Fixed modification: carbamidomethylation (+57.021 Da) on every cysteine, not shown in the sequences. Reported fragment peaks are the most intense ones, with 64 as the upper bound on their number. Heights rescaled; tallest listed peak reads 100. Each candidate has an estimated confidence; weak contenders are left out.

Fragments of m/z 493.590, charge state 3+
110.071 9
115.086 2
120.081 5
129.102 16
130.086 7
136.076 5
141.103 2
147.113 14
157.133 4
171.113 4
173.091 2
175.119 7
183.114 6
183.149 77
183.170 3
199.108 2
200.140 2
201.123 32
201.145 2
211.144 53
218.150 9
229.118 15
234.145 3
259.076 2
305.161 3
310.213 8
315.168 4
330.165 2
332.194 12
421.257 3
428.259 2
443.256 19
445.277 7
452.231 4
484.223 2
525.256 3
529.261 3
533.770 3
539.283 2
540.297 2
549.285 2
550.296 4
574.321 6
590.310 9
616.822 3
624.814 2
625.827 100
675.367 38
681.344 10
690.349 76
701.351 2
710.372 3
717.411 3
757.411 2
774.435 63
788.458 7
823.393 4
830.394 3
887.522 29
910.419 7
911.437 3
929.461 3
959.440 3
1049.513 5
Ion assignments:
175.119 → y1 +R
421.257 → y3 +VF
550.296 → y4 +E
823.393 → y7 +GSE
910.419 → y8 +S
533.770 → y9^2 +R
590.310 → y10^2 +I
625.827 → y11^2 +A
690.349 → y12^2 +E
229.118 → b2 +VE
929.461 → b9
305.161 → y2-NH3
1049.513 → y9-NH3
525.256 → y9-NH3^2
616.822 → y11-H2O^2
681.344 → y12-H2O^2
201.123 → a2
428.259 → internal-AIRS
120.081 → imm. F
Suggested sequence: VEAIRSGSEEVFR
Estimated probability: 0.99
Alternative assignments: none found
Modified residues: none
Precursor neutral mass: 1477.748 Da

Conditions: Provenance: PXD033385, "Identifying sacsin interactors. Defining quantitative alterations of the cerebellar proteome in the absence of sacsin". Species listed for the study: Homo sapiens and Mus musculus. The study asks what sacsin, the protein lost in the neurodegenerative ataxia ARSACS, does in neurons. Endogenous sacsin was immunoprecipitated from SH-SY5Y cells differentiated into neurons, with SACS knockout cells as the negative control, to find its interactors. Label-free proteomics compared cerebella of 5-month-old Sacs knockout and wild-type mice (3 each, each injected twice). Protease used: trypsin. Frag. method: HCD.